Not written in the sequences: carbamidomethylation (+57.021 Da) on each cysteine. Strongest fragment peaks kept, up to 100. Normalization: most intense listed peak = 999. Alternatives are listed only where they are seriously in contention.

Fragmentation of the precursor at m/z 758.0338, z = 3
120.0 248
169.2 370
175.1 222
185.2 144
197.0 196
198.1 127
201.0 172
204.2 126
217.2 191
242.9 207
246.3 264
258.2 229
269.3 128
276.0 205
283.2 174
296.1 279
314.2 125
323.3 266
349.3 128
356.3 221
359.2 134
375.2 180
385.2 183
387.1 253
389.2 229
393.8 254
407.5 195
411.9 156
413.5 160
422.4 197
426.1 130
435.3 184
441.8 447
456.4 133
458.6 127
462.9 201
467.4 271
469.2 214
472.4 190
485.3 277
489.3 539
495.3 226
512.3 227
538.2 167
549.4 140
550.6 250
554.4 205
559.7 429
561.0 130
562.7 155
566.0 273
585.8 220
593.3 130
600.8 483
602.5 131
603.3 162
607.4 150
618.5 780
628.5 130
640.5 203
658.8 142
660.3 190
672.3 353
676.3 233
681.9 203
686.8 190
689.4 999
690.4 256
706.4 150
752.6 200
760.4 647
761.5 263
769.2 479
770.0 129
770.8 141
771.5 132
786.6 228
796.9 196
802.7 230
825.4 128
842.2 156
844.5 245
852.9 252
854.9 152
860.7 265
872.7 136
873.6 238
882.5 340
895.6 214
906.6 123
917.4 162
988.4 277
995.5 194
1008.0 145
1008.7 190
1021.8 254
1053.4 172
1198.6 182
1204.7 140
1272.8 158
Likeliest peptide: IGQNVQEIIECDLAAENEAR (99%)
PTMs: only the fixed ones
Theoretical neutral mass: 2271.0801 Da
Precursor error: -0.2 ppm
Bond coverage: 14 of 19
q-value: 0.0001
Protein: Bacterioferritin (bfr, A0A1S1P7U4)
Location: 79-98
Measured neutral mass: 2271.080 Da
Stretches of unproven order: I1-V5, E10-C11
Peaks accounted for: {"y1": 175.1, "y2": 246.3, "y3": 375.2, "b8(2+)": 441.8, "y4": 489.3, "b5": 512.3, "y5": 618.5, "b6": 640.5, "y6-NH3": 672.3, "y6": 689.4, "y6 13C": 690.4, "y7": 760.4, "y7 13C": 761.5, "b7": 769.2, "b7 13C": 770.0, "y8": 873.6, "b8": 882.5, "y9": 988.4, "b9": 995.5}

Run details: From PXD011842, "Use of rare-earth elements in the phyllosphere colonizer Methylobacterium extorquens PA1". Sample origin: Methylorubrum extorquens PA1. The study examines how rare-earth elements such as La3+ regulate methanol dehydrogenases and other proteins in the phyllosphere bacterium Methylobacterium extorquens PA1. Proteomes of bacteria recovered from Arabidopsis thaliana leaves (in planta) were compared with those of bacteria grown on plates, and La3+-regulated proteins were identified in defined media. Conditions of this sample: strain: PA1; material: bacterial cells. Enzyme: trypsin. The measurements used Orbitrap Fusion as the mass spectrometer and HCD for fragmentation. The fragment scans are low resolution (about ±0.5 m/z).